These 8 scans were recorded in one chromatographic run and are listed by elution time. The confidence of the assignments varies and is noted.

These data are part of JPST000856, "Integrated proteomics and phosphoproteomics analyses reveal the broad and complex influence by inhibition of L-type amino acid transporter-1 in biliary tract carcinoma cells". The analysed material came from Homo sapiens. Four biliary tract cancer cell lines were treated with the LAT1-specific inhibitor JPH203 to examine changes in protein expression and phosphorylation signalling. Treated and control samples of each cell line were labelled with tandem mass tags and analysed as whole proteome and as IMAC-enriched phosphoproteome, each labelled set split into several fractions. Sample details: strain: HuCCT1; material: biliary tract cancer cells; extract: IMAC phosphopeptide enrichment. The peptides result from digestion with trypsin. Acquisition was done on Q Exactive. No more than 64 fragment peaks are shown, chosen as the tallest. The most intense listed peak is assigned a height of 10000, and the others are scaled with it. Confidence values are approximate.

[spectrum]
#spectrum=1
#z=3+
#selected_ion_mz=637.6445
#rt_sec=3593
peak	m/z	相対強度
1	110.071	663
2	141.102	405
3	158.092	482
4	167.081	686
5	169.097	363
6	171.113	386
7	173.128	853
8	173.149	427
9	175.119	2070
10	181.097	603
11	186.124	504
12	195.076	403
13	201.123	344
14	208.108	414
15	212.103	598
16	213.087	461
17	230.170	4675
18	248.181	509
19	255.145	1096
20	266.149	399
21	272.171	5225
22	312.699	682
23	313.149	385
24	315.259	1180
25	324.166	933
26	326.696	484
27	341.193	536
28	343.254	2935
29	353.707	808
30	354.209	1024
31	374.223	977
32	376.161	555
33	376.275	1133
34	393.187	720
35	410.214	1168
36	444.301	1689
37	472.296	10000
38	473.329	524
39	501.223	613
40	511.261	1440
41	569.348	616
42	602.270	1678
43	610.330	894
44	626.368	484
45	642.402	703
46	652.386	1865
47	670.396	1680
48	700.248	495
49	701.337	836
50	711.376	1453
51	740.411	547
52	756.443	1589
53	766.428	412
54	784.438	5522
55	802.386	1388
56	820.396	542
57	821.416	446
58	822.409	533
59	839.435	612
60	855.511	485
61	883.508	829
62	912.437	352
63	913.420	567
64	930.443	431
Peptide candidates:
#1 (+229.16)-LEPTNVQTVTC(+57.02)S(+79.97)PR 99%
Ions assigned: b2 at 472.296, b5 at 784.438, y2 at 272.171, tag ion at 230.170, b1 at 343.254, y1 at 175.119, b4-H2O at 652.386, a2 at 444.301, b4 at 670.396, y5-H3PO4 at 602.270, a5 at 756.443, y7-H3PO4 at 802.386, a1 at 315.259, y2-NH3 at 255.145, int. TV-CO at 173.128, y6-H3PO4 at 701.337, b6 at 883.508, a4 at 642.402, b3 at 569.348, y4-H3PO4 at 501.223, y3-H3PO4 at 341.193, y5 at 700.248, a6 at 855.511, y1-NH3 at 158.092, y8-H3PO4 at 930.443, b5-H2O at 766.428, int. PTN at 313.149, int. TV at 201.123

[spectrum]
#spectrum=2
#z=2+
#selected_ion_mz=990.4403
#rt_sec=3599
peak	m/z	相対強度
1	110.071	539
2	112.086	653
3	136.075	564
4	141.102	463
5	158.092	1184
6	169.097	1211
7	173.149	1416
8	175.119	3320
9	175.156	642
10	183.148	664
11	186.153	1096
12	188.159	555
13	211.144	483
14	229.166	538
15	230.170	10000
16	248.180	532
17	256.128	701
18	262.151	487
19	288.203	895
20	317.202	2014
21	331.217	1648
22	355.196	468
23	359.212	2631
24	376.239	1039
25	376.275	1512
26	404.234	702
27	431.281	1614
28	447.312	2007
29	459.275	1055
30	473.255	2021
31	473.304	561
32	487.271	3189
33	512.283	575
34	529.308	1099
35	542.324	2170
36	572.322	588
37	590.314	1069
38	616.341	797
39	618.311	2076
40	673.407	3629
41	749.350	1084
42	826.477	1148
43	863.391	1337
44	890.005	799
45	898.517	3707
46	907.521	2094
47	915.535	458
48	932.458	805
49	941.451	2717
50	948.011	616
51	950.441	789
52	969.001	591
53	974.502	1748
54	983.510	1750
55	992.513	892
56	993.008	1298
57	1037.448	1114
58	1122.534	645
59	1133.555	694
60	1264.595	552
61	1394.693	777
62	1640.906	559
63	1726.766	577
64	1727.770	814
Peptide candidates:
#1 (+229.16)-EQMMNSSIS(+79.97)SGSGSLR 30%
#2 (+229.16)-EQMMNSSISS(+79.97)GSGSLR 20%
#3 (+229.16)-EQMMNSSISSGSGS(+79.97)LR 15%
#4 (+229.16)-EQMMNSSISSGS(+79.97)GSLR 10%
#5 something else 25%
Too few site-determining ions to place the modification firmly.
Ions assigned, taking the likeliest candidate: tag ion at 230.170, y1 at 175.119, b2 at 487.271, prec-H3PO4++ at 941.451, b1 at 359.212, b3 at 618.311, a1 at 331.217, b5 at 863.391, y1-NH3 at 158.092, b7 at 1037.448, b4 at 749.350, a3 at 590.314, a2 at 459.275, y2 at 288.203, y12-H3PO4 at 1133.555, imm(R-NH3) at 112.086, y13-H3PO4 at 1264.595

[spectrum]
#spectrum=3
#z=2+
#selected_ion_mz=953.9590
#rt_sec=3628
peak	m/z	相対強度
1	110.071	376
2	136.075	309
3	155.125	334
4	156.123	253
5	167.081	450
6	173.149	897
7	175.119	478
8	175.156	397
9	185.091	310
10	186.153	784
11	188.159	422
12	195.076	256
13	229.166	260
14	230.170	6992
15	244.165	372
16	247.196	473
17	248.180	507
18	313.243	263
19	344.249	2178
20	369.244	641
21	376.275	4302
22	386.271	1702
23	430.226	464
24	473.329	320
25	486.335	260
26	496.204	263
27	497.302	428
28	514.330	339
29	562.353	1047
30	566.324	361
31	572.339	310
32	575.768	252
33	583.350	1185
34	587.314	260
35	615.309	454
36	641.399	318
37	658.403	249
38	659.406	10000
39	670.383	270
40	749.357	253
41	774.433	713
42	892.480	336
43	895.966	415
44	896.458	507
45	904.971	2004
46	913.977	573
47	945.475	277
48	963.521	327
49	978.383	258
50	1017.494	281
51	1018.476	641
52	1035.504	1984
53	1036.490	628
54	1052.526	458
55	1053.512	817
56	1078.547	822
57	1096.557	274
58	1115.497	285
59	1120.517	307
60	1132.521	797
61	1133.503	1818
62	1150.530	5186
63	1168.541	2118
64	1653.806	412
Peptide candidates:
#1 (+229.16)-RQS(+79.97)SSYDDPWK(+229.16) 55%
#2 (+229.16)-RQSSS(+79.97)YDDPWK(+229.16) 25%
#3 (+229.16)-RQSS(+79.97)SYDDPWK(+229.16) 20%
Too few site-determining ions to place the modification firmly.
Ions assigned, taking the likeliest candidate: y3 at 659.406, tag ion at 230.170, b8-H3PO4 at 1150.530, y1 at 376.275, prec-H3PO4++ at 904.971, b7-H3PO4 at 1035.504, b1 at 386.271, b3-H3PO4 at 583.350, y2 at 562.353, y4 at 774.433, y6 at 1052.526, b2-NH3 at 497.302, b2 at 514.330, y3-H2O at 641.399, imm(Y) at 136.075, b4-H3PO4 at 670.383, a2 at 486.335, b8-H3PO4++ at 575.768

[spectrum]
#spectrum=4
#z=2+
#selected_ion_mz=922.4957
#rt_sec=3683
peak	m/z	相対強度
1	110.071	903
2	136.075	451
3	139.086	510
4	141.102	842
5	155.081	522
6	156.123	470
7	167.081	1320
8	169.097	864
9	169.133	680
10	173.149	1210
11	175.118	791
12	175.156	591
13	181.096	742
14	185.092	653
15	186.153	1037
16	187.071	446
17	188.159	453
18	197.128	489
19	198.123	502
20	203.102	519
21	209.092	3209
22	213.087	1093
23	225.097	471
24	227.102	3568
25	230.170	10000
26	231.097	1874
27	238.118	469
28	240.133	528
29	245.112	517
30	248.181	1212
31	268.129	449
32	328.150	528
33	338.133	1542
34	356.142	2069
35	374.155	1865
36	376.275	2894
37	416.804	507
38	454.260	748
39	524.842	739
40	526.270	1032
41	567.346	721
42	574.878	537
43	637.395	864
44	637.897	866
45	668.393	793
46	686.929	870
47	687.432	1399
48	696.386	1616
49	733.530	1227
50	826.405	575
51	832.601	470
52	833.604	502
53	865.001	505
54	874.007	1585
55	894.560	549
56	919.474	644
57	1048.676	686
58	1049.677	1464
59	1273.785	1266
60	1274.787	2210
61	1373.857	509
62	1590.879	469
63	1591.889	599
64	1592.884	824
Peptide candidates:
#1 (+42.01)-TTEVGS(+79.97)VSEVK(+229.16)K(+229.16) 99%
Ions assigned: tag ion at 230.170, b2-H2O at 227.102, y1 at 376.275, b3-H2O at 356.142, b3 at 374.155, y9-H3PO4++ iso1 at 687.432, y8-H3PO4 at 1273.785, y2 at 733.530, y9-H3PO4++ at 686.929, y8-H3PO4++ iso1 at 637.897, y8-H3PO4++ at 637.395, y5 at 1048.676, b2 at 245.112, y3 iso1 at 833.604, y3 at 832.601

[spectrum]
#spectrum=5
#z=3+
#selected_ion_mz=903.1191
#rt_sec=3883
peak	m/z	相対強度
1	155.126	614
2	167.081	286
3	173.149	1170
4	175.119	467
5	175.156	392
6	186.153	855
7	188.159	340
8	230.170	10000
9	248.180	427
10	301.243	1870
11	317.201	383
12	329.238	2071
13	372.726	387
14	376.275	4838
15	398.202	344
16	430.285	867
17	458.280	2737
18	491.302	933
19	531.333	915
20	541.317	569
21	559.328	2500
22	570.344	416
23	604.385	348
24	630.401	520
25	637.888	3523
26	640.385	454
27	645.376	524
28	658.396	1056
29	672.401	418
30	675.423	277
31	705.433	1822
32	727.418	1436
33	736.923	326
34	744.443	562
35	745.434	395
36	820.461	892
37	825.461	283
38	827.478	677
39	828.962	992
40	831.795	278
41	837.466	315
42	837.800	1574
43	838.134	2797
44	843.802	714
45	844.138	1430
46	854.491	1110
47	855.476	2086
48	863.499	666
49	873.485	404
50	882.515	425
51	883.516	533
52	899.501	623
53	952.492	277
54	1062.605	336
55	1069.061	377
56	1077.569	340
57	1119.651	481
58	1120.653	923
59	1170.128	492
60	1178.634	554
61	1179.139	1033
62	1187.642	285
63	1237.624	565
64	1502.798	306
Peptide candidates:
#1 (+229.16)-VETVSQPS(+79.97)ES(+79.97)PK(+229.16)DTIDK(+229.16) 70%
#2 (+229.16)-VETVS(+79.97)QPSES(+79.97)PK(+229.16)DTIDK(+229.16) 25%
Too few site-determining ions to place the modification firmly.
Ions assigned, taking the likeliest candidate: tag ion at 230.170, y1 at 376.275, y7++ at 637.888, b2 at 458.280, b3 at 559.328, b6-H2O at 855.476, b1 at 329.238, a1 at 301.243, y4 at 705.433, b5-H2O at 727.418, b4 at 658.396, y2 at 491.302, a3 at 531.333, y5 at 820.461, a2 at 430.285, int. PK(+229.16)DTID at 899.501, b3-H2O at 541.317, a4 at 630.401, b4-H2O at 640.385, y8-H3PO4++ at 672.401, int. PK(+229.16)D at 570.344, b6 at 873.485, b5 at 745.434, y3 at 604.385, y9-H3PO4++ at 736.923

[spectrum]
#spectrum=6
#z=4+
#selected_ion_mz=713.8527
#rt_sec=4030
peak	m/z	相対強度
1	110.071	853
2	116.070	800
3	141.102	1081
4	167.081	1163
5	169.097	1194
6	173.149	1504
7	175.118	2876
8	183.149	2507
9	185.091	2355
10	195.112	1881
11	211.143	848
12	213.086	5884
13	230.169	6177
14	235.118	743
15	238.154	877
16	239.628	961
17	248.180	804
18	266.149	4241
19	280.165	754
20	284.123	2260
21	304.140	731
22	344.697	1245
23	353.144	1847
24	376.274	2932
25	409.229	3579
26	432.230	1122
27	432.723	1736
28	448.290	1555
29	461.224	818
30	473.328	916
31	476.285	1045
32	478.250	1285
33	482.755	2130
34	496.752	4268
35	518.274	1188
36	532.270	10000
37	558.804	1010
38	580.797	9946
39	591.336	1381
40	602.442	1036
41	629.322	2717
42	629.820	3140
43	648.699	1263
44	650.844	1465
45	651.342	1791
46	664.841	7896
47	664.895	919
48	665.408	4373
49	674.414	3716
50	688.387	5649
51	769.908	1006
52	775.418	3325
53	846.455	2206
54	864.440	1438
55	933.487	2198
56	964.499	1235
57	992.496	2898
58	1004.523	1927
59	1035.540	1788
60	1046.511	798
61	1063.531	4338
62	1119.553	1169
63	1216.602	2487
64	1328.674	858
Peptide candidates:
#1 (+229.16)-RDFTNEAPPAPLPDASASPLS(+79.97)PHR 99%
Ions assigned: b7++ at 532.270, b8++ at 580.797, b10++ at 664.841, tag ion at 230.169, int. PD at 213.086, y6-H3PO4 at 688.387, b7 at 1063.531, b6++ at 496.752, int. APP at 266.149, y3 at 409.229, y7-H3PO4 at 775.418, b9++ iso1 at 629.820, b6 at 992.496, y1 at 175.118, b9++ at 629.322, int. PL-CO at 183.149, y12-H3PO4 at 1216.602, int. SP at 185.091, int. PDA at 284.123, y8-H3PO4 at 846.455, y9-H3PO4 at 933.487, y10-H3PO4 at 1004.523, int. PP at 195.112, a7 at 1035.540, y5-H3PO4 at 591.336, y4-H3PO4 at 478.250, y6-H3PO4++ at 344.697, a6 at 964.499, int. AP at 169.097, y11-H3PO4 at 1119.553, int. SP-H2O at 167.081, b5++ at 432.230, int. AP-CO at 141.102, int. PPAPL at 476.285, b12++ at 769.908, y4-H3PO4++ at 239.628, b10 at 1328.674, imm(H) at 110.071, int. PL at 211.143, b7-NH3 at 1046.511, int. PH at 235.118

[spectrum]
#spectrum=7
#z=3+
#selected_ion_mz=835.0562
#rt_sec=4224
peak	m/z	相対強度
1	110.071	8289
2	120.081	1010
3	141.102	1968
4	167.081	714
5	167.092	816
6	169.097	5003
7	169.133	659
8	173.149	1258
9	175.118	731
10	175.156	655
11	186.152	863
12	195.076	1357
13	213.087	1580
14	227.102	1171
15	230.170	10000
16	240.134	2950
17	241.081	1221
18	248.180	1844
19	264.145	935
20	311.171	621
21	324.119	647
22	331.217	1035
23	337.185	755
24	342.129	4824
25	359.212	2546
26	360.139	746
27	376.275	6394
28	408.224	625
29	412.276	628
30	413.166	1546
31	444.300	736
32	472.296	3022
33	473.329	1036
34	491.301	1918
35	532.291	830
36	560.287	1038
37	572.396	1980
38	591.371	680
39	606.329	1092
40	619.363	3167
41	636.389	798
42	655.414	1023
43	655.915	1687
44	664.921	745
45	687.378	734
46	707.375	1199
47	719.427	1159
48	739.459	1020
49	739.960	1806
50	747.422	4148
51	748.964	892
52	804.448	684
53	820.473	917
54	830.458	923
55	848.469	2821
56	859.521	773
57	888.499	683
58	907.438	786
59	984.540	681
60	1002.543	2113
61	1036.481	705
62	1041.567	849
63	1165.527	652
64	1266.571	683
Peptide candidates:
#1 (+229.16)-ELFQTPGHTEES(+79.97)MTDDK(+229.16) 90%
#2 (+229.16)-ELFQTPGHT(+79.97)EESMTDDK(+229.16) 5%
Too few site-determining ions to place the modification firmly.
Ions assigned, taking the likeliest candidate: tag ion at 230.170, imm(H) at 110.071, y1 at 376.275, int. TEE-H2O at 342.129, b4 at 747.422, b3 at 619.363, b2 at 472.296, b5 at 848.469, b1 at 359.212, b7 at 1002.543, y2 at 491.301, y4 at 707.375, a4 at 719.427, y3 at 606.329, a1 at 331.217, imm(F) at 120.081, b5-H2O at 830.458, a5 at 820.473, y6-H3PO4 at 907.438, int. TEE at 360.139, a2 at 444.300, y7-H3PO4 at 1036.481, y9-H3PO4 at 1266.571, b7-H2O at 984.540, a3 at 591.371, y8-H3PO4 at 1165.527

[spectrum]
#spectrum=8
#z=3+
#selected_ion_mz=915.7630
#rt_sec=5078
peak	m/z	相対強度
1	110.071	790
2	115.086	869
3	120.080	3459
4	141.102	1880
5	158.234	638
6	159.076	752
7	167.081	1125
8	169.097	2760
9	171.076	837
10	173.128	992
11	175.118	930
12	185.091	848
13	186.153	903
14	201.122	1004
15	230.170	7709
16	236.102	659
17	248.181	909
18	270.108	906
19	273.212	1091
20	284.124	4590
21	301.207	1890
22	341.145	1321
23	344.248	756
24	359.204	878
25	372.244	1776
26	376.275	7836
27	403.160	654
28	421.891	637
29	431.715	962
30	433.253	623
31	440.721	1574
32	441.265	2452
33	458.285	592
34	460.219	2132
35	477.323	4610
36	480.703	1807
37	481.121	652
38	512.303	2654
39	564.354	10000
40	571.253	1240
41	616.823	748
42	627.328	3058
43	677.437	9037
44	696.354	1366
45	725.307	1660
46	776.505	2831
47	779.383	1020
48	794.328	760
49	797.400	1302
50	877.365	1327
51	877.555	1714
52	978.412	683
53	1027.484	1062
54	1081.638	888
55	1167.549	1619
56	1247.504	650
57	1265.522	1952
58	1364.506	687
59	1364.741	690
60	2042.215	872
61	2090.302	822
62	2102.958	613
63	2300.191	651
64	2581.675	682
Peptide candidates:
#1 (+229.16)-AAS(+79.97)ADS(+79.97)TTEGTPADGFTVLSTK(+229.16) 50%
#2 (+229.16)-AAS(+79.97)ADSTTEGT(+79.97)PADGFTVLSTK(+229.16) 20%
#3 (+229.16)-AAS(+79.97)ADST(+79.97)TEGTPADGFTVLSTK(+229.16) 15%
#4 (+229.16)-AAS(+79.97)ADSTT(+79.97)EGTPADGFTVLSTK(+229.16) 10%
Too few site-determining ions to place the modification firmly.
Ions assigned, taking the likeliest candidate: y3 at 564.354, y4 at 677.437, y1 at 376.275, tag ion at 230.170, y2 at 477.323, int. PAD at 284.124, imm(F) at 120.080, b5-H3PO4 at 627.328, y5 at 776.505, int. PA at 169.097, b4-H3PO4 at 512.303, b3-H3PO4 at 441.265, b1 at 301.207, int. PA-CO at 141.102, b2 at 372.244, y6 at 877.555, b5 at 725.307, int. PADG at 341.145, a1 at 273.212, int. TV at 201.122, int. TV-CO at 173.128, y8 at 1081.638, b6-H3PO4 at 794.328, a2 at 344.248, int. GT at 159.076